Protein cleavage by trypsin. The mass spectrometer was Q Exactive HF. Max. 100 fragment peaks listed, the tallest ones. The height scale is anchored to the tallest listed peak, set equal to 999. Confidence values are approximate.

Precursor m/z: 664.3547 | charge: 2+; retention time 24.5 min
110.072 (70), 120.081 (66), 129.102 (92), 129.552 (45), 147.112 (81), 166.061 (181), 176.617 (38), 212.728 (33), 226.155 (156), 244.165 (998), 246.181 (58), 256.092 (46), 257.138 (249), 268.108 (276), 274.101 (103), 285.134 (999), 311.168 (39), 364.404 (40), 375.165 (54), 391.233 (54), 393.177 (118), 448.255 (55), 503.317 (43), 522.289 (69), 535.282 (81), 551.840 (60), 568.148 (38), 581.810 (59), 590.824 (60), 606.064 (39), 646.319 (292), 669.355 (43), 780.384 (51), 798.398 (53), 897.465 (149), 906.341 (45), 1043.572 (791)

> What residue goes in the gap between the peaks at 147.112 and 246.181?
Measured gap 99.069 versus residue mass 99.068: a match to valine (V).

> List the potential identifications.
FHPNVTEKEVK
How sure: 99%
Close rivals: none found

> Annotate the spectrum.
147.112: y1+, 246.181: y2+, 503.317: y4+, 1043.572: y9+, 522.289: y9++, 590.824: y10++, 285.134: b2+, 129.102: y1-H2O+, 581.810: y10-H2O++, 257.138: a2+, 311.168: internal-PNV, 669.355: internal-PNVTEK, 110.072: imm H, 120.081: imm F

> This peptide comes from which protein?
Glutamate dehydrogenase (BATR1942_09360, A0ABM5LXZ8), residues 85 to 95.